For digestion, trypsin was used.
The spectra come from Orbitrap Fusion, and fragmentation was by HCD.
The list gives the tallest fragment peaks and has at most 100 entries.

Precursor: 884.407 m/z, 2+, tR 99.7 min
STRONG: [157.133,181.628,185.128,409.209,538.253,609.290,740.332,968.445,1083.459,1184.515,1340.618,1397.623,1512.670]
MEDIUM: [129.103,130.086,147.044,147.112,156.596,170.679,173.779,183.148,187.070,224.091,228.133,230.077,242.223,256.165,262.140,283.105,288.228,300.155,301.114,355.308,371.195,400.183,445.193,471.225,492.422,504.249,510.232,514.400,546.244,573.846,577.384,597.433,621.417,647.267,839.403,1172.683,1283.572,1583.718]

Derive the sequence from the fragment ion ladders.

The precursor at m/z 884.407, charge 2+, has a neutral mass of 1766.799 Da.

Reading the y ions from the C-terminus, with water plus a proton (19.018) as the start:
y1 147.112: +128.094 = K
y2 262.140: +115.028 = D
y3 409.209: +147.069 = F
y4 538.253: +129.044 = E
y5 609.290: +71.037 = A
y6 740.332: +131.042 = M
y7 839.403: +99.071 = V
y8 968.445: +129.042 = E
y9 1083.459: +115.014 = D
y10 1184.515: +101.056 = T
y11 1283.572: +99.057 = V
y ion 1397.623: +114.051 = tentatively N, or G + G
How far from the last y ion to MH+? 370.18 = an unassigned stretch

Here is the b series, read from the N-terminus and starting from a proton (1.007):
b2 185.128: +184.121 = a gap consistent with A + L/I
b3 256.165: +71.037 = A
b4 371.195: +115.030 = D

Putting the steps together: <gap 184.121>AD<gap 114.051>VTDEVMAEFDK. This is not a full sequence.

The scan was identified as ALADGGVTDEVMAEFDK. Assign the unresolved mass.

184.121: AL, 184.121 by calculation
114.051: GG, 114.043 by calculation
Calculated mass 1766.803 Da; observed 1766.799 Da.

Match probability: 99%
Labelled peaks:
| m/z | ion |
|---|---|
| 129.103 | y1-H2O |
| 130.086 | y1-NH3 |
| 147.112 | y1 |
| 157.133 | a2 |
| 185.128 | b2 |
| 187.070 | int AD |
| 230.077 | int DGG |
| 256.165 | b3 |
| 262.140 | y2 |
| 300.155 | int LAD |
| 301.114 | int ADGG |
| 371.195 | b4 |
| 409.209 | y3 |
| 445.193 | int VTDE |
| 538.253 | y4 |
| 609.290 | y5 |
| 740.332 | y6 |
| 839.403 | y7 |
| 968.445 | y8 |
| 1083.459 | y9 |
| 1184.515 | y10 |
| 1283.572 | y11 |
| 1340.618 | y12 |
| 1397.623 | y13 |
| 1512.670 | y14 |
| 1583.718 | y15 |